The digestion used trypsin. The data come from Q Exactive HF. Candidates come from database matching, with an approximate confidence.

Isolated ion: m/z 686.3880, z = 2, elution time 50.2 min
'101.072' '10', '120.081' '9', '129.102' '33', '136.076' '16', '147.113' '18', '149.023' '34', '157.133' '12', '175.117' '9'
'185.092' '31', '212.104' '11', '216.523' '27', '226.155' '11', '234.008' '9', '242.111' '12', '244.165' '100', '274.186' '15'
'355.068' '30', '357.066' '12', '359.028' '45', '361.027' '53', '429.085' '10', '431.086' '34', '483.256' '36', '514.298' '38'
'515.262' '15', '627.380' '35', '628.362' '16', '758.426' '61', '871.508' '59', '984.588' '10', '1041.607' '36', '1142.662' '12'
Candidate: AGTTGLLMIGGGVPK [99%]
Modifications: none; Precursor error: +1.7 ppm; Explained intensity: 55%; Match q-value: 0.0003
Fragment ions: 101.07 [a(2)], 129.10 [y(1)-H2O], 147.11 [y(1)], 212.10 [b(3)-H2O], 226.16 [y(2)-H2O], 244.17 [y(2)], 483.26 [b(6)-H2O], 514.30 [y(6)], 627.38 [y(7)], 758.43 [y(8)], 871.51 [y(9)], 984.59 [y(10)], 1041.61 [y(11)], 1142.66 [y(12)]